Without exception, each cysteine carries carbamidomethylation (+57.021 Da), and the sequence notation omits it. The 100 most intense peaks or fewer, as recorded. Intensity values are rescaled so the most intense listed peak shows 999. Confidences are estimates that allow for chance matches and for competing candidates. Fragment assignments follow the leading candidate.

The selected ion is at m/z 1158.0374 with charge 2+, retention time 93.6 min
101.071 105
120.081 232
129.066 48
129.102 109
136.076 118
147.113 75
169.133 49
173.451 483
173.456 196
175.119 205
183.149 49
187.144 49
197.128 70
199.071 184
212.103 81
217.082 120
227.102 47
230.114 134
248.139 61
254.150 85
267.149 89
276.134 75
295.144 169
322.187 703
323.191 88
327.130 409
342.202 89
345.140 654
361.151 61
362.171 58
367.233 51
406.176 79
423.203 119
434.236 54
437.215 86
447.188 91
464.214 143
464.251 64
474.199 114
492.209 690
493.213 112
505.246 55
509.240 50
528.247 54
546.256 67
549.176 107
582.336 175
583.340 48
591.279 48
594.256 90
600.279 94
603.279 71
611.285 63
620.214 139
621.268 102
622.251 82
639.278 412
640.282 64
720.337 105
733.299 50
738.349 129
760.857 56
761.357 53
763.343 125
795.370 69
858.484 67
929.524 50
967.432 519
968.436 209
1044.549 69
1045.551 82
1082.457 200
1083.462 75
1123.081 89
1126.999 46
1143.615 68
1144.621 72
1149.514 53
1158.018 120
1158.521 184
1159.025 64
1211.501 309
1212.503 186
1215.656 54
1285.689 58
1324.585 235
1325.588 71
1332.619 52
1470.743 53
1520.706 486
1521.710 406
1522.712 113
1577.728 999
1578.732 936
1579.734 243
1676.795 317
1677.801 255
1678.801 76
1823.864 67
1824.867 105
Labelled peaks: y1 +R 175.12, y2 +F 322.19, y3 +D 437.22, y4 +Y 600.28, y5 +Y 763.34, y7 +GF 967.43, y8 +D 1082.46, y9 +E 1211.50, y10 +I 1324.59, y12 +PV 1520.71, y12 2+ 760.86, y13 +G 1577.73, y14 +V 1676.80, y15 +F 1823.86, b2 +DT 217.08, b3 +Q 345.14, b4 +F 492.21, b5 +F 639.28, b6 +V 738.35, b7 +G 795.37, b2-H2O 199.07, b3-H2O 327.13, b4-H2O 474.20, b5-H2O 621.27, b5-NH3 622.25, b6-H2O 720.34, a4 464.21, a5 611.29, p-NH3 2+ 1149.51, internal-PV-CO 169.13, internal-PV 197.13, internal-TQ-H2O 212.10, internal-TQ 230.11, internal-QF-CO 248.14, internal-VGP 254.15, internal-FF-CO 267.15, internal-QF 276.13, internal-FF 295.14, internal-VIE 342.20, internal-GPVI 367.23, internal-QFF 423.20, Q immonium 101.07, F immonium 120.08, Y immonium 136.08, y2 isotope 323.19, b4 isotope 493.21, b5 isotope 640.28, y12 2+ isotope 761.36, y7 isotope 968.44, y8 isotope 1083.46, y9 isotope 1212.50, y10 isotope 1325.59, y12 isotope 1521.71, y12 2nd isotope 1522.71, y13 isotope 1578.73, y13 2nd isotope 1579.73, y14 isotope 1677.80, y14 2nd isotope 1678.80, y15 isotope 1824.87
Best hit: DTQFFVGPVIEDGFYYDFR (confident, 99%)
Mods: none | Chemical formula: C111H147N23O32 | Calculated mass: 2314.0582 Da | Mass error: +0.9 ppm | Intensity explained: 78% | Cleavages seen: 15 of 18 | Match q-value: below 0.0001 | Protein's organism: Sulfurospirillum multivorans

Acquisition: Species listed for the study: Sulfurospirillum multivorans and Sulfurospirillum cavolei NBRC 109482. Proteomics of Sulfurospirillum multivorans and Sulfurospirillum cavolei to study fermentative hydrogen production. Cells were grown on pyruvate alone (fermentation) or pyruvate with fumarate as electron acceptor (respiration), and their proteomes were compared to identify the hydrogenase and enzymes involved in fermentation. Sample conditions: material: cells; extract: crude extract, short SDS gel cleanup. Protease used: trypsin. MS/MS on Orbitrap Fusion, fragmentation by HCD.